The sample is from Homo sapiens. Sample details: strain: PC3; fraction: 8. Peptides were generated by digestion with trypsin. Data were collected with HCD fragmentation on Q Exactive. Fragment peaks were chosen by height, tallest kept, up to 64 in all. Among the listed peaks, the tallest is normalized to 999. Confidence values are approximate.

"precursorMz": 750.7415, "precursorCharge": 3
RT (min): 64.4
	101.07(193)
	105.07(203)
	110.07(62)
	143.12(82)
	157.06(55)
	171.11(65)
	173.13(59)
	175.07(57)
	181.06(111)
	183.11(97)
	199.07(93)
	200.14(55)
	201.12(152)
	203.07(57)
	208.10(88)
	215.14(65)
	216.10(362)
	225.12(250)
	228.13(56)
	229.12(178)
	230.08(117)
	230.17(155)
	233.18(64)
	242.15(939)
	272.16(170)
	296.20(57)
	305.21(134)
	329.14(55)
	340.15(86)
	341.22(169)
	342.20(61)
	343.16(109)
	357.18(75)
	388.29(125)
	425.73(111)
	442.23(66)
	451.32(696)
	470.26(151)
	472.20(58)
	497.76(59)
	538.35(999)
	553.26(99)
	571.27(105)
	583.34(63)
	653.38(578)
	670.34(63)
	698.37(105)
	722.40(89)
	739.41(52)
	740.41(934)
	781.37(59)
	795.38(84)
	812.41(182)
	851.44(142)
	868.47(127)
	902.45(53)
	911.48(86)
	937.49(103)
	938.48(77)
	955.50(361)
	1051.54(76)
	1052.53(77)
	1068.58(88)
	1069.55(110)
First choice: LQVELDNVTGLLSQSDSK[TMTpro] 99%
Mods: a TMTpro tag on K18
Molecular formula: C90[13C]7H165N23[15N]2O35
Theoretical neutral mass: 2249.2075 Da
Explained intensity: 84%
Taxon: Homo sapiens
Neutral mass: 2249.203 Da
Residues whose order the peaks leave open: L1-Q2, T9-G10
Peak labels: [(101.07, "imm(Q)"), (143.12, "int GL-CO"), (171.11, "int GL"), (173.13, "int VT-CO"), (175.07, "int SD-CO"), (183.11, "int VT-H2O"), (200.14, "int QV-CO"), (201.12, "int VT"), (203.07, "int SD"), (216.10, "int SQ"), (225.12, "b2-NH3"), (228.13, "int QV"), (229.12, "int VE"), (230.08, "int DN"), (242.15, "b2"), (272.16, "int TGL"), (305.21, "intact tag"), (329.14, "int DNV"), (341.22, "b3"), (342.20, "int VEL"), (343.16, "int LDN"), (357.18, "int QVE"), (425.73, "y5-H2O++"), (442.23, "int LDNV"), (451.32, "y1"), (470.26, "b4"), (472.20, "int ELDN"), (538.35, "y2"), (583.34, "b5"), (653.38, "y3"), (698.37, "b6"), (722.40, "y4-H2O"), (740.41, "y4"), (795.38, "b7-NH3"), (812.41, "b7"), (851.44, "y5-NH3"), (868.47, "y5"), (911.48, "b8"), (937.49, "y6-H2O"), (938.48, "y6-NH3"), (955.50, "y6"), (1051.54, "b10-H2O"), (1052.53, "b10-NH3"), (1068.58, "y7"), (1069.55, "b10")]